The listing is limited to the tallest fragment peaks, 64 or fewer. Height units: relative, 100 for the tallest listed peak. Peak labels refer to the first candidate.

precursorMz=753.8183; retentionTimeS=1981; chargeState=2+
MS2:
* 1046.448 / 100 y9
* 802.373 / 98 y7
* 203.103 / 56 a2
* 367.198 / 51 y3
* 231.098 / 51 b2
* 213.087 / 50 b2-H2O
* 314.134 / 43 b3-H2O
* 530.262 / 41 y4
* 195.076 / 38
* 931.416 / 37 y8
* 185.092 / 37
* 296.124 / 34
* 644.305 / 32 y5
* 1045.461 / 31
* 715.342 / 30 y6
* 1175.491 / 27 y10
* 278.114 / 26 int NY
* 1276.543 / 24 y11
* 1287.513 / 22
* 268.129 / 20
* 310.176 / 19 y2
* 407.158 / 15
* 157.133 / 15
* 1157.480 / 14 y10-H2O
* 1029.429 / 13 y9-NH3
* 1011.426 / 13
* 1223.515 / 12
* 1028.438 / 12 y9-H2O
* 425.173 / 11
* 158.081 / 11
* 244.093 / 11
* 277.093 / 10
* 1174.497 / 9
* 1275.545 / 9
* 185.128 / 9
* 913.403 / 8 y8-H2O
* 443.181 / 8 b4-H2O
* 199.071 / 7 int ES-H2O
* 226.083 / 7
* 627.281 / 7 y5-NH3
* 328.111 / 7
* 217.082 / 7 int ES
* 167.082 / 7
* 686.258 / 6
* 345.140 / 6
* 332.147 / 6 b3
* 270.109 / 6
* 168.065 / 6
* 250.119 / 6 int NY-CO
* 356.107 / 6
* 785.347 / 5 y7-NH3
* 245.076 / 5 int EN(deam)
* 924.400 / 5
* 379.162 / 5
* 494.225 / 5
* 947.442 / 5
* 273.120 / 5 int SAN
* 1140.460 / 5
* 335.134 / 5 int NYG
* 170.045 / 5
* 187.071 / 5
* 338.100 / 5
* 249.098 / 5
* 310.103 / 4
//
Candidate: ETTEN(deam)ESANYGYK [firm]
PTMs: deamidation on N5
Chemical formula: C63H91N15O28
Matched intensity: 66%
Bonds covered: 10 of 12
Stretches of unproven order: E1-T2, Y12-K13

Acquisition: Proteins were subjected to digestion with trypsin. The data come from Q Exactive.